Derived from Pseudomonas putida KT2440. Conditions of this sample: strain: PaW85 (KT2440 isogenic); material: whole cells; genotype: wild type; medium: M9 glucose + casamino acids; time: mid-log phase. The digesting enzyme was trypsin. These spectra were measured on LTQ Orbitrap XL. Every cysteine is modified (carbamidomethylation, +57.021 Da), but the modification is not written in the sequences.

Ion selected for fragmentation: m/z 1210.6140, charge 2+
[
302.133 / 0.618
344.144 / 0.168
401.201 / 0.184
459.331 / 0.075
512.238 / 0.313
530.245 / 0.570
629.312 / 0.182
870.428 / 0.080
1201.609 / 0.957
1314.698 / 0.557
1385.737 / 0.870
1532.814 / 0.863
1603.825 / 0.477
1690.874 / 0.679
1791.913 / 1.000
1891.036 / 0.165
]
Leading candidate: SVDVEVTSAFALNQEQQDKLAK, probability 99%
Modifications: none
Precursor mass error: -4.0 ppm
Intensity explained: 98%
Bonds covered: 11 of 21
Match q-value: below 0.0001
Organism: Pseudomonas putida
Peak assignments:
[
302.133 / 0.618 = b3
344.144 / 0.168 = internal-DVE
401.201 / 0.184 = b4
459.331 / 0.075 = y4
512.238 / 0.313 = b5-H2O
530.245 / 0.570 = b5
629.312 / 0.182 = b6
870.428 / 0.080 = b9-H2O
1201.609 / 0.957 = y10
1314.698 / 0.557 = y11
1385.737 / 0.870 = y12
1532.814 / 0.863 = y13
1603.825 / 0.477 = y14
1690.874 / 0.679 = y15
1791.913 / 1.000 = y16
1891.036 / 0.165 = unassigned
]